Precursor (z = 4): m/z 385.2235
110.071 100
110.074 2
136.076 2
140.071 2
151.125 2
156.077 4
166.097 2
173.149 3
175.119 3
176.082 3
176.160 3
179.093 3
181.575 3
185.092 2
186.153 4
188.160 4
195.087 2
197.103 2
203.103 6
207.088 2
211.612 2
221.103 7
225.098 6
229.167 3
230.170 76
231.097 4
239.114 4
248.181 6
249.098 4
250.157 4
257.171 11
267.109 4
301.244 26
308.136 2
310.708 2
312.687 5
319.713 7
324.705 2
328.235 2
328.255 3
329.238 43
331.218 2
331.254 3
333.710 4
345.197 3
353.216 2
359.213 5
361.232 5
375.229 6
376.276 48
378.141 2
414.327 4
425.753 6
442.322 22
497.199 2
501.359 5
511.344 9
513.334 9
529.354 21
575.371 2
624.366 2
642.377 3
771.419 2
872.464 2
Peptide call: [+229.1629]-VLSHTEEHK[+229.1629] [99%]
Chemical formula: C62[13C]8H114N16[15N]2O20
Monoisotopic mass: 1536.8666 Da
Intensity explained: 81%
Bond coverage: 8 of 8
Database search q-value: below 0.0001
Species: Mus musculus
Precursor neutral mass: 1536.865 Da
Residues the ladder does not order: none
Ions assigned:
110.071 100 Imm-H
110.074 2 ?
136.076 2 ?
140.071 2 ?
151.125 2 ?
156.077 4 ?
166.097 2 ?
173.149 3 ?
175.119 3 ?
176.082 3 ?
176.160 3 ?
179.093 3 ?
181.575 3 ?
185.092 2 ?
186.153 4 ?
188.160 4 ?
195.087 2 ?
197.103 2 internal-SH-CO
203.103 6 internal-TE-CO
207.088 2 internal-SH-H2O
211.612 2 ?
221.103 7 internal-HT-H2O
225.098 6 internal-SH
229.167 3 ?
230.170 76 intact tag
231.097 4 internal-TE
239.114 4 internal-HT
248.181 6 ?
249.098 4 internal-EH-H2O
250.157 4 ?
257.171 11 y2++
267.109 4 internal-EH
301.244 26 a1
308.136 2 ?
310.708 2 ?
312.687 5 y3-H2O++
319.713 7 ?
324.705 2 b4-H2O++
328.235 2 ?
328.255 3 ?
329.238 43 b1
331.218 2 ?
331.254 3 ?
333.710 4 b4++
345.197 3 ?
353.216 2 ?
359.213 5 ?
361.232 5 ?
375.229 6 b5-H2O++
376.276 48 y1
378.141 2 ?
414.327 4 a2
425.753 6 ?
442.322 22 b2
497.199 2 internal-HTEE
501.359 5 a3
511.344 9 b3-H2O
513.334 9 y2
529.354 21 b3
575.371 2 ?
624.366 2 y3-H2O
642.377 3 y3
771.419 2 y4
872.464 2 y5

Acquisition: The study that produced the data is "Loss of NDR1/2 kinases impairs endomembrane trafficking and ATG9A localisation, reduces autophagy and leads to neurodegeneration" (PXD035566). This one is from Mus musculus. Conditions of this sample: strain: C57BL/6J background; material: hippocampus; time: postnatal day 20; extract: total proteome (phospho-enrichment flow-through), high-pH reversed-phase fraction; tmt mix: 5 control and 5 Ndr1/2 double knockout hippocampi; fraction: high-pH fraction 4. Digestion was done with trypsin. Instrument: Orbitrap Eclipse (fragmentation by HCD).